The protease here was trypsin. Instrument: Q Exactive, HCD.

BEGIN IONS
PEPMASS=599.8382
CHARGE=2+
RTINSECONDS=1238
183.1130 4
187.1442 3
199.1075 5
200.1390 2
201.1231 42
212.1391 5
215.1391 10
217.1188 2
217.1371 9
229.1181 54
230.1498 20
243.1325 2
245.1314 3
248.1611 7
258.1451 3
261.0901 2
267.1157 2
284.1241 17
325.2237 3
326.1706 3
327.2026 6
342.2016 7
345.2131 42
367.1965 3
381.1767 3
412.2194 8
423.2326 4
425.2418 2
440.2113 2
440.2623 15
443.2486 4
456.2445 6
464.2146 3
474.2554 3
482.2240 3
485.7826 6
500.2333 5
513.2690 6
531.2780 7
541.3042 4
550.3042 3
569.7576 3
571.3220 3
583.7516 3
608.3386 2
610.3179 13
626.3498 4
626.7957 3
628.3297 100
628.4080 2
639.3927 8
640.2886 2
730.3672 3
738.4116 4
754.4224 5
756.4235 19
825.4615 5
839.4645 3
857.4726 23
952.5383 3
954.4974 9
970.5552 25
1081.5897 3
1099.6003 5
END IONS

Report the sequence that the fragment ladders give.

Precursor: m/z 599.8382; charge: 2+; neutral mass: 1197.662 Da.

In the y series, reading runs from the C-terminus and begins at water plus a proton (19.018):
y2 248.1611: +229.1433 = a gap consistent with K + T
y3 345.2131: +97.0520 = P
y4 474.2554: +129.0423 = E
y5 531.2780: +57.0226 = G
y6 628.3297: +97.0517 = P
y7 756.4235: +128.0938 = K
y8 857.4726: +101.0491 = T
y9 970.5552: +113.0826 = L/I
y10 1099.6003: +129.0451 = E
From the final y ion to the whole peptide (MH+): 99.07 = V

In the b series, reading runs from the N-terminus and begins at a proton (1.007):
b2 229.1181: +228.1108 = a gap consistent with D + L/I, or E + V, or M + P
b3 342.2016: +113.0835 = L/I
b4 443.2486: +101.0470 = T

These steps get as far as VELTKPGEP[gap 229.1433], leaving the gaps open. L = Leu or Ile.

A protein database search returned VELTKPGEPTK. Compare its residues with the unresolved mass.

Gap 229.1433 -> TK (229.143)
Peptide mass: 1197.661 Da (calculated).

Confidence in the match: 99%
Marked peaks:
m/z 187.1442: internal LT-CO
m/z 199.1075: internal PT
m/z 201.1231: a2
m/z 215.1391: internal LT
m/z 229.1181: b2
m/z 230.1498: y2-H2O
m/z 243.1325: internal EL
m/z 248.1611: y2
m/z 284.1241: internal PGE
m/z 327.2026: y3-H2O
m/z 342.2016: b3
m/z 345.2131: y3
m/z 381.1767: internal PGEP
m/z 412.2194: internal KPGE
m/z 425.2418: b4-H2O
m/z 443.2486: b4
m/z 456.2445: y4-H2O
m/z 474.2554: y4
m/z 482.2240: internal PGEPT
m/z 485.7826: y9 2+
m/z 513.2690: y5-H2O
m/z 531.2780: y5
m/z 550.3042: y10 2+
m/z 610.3179: y6-H2O
m/z 628.3297: y6
m/z 738.4116: y7-H2O
m/z 756.4235: y7
m/z 839.4645: y8-H2O
m/z 857.4726: y8
m/z 952.5383: y9-H2O
m/z 970.5552: y9
m/z 1081.5897: y10-H2O
m/z 1099.6003: y10